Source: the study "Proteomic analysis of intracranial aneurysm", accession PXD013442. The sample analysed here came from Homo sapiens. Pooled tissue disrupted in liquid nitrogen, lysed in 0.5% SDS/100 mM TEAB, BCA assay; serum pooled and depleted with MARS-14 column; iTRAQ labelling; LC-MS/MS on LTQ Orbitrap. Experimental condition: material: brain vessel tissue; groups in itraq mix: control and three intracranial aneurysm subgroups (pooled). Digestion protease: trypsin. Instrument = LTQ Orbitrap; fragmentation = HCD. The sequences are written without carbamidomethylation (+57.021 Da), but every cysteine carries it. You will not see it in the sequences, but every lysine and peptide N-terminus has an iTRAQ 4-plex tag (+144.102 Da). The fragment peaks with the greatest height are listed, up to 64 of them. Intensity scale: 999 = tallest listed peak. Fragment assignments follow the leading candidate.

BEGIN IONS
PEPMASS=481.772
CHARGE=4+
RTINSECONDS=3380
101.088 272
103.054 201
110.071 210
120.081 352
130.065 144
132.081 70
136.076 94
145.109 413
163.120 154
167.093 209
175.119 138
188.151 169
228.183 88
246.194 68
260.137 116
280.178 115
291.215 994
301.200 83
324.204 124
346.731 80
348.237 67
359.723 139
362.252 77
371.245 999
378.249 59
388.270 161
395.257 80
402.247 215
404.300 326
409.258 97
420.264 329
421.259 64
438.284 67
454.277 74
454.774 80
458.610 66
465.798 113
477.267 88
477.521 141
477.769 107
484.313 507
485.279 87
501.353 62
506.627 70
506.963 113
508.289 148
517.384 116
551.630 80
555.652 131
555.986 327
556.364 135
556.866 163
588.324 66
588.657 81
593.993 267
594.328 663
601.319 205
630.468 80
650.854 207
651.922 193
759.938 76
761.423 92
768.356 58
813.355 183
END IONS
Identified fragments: [(291.215, "y1"), (346.731, "y3(2+)"), (556.364, "y5(2+)"), (371.245, "y5(3+)"), (458.610, "y7(3+)"), (506.627, "y9(3+)"), (555.652, "y10(3+)"), (260.137, "b1"), (813.355, "b6"), (402.247, "y2-18"), (477.267, "precursor-18(4+)"), (477.521, "precursor-17(4+)"), (120.081, "imm. F"), (145.109, "cleaved tag"), (477.769, "precursor-17(4+) iso1"), (506.963, "y9(3+) iso1"), (556.866, "y5(2+) iso1")]
Match: DFGSFDKFKEK
Match confidence: almost certain
Alternatives: none in contention
Formula: C79[13C]12H138N18[15N]4O23
Calculated mass: 1923.0589 Da
Matched intensity: 38%
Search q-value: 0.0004
Organism: Homo sapiens
Order not fixed by the main ion series: G3-S4, F5-D6, K7-F8, K9-E10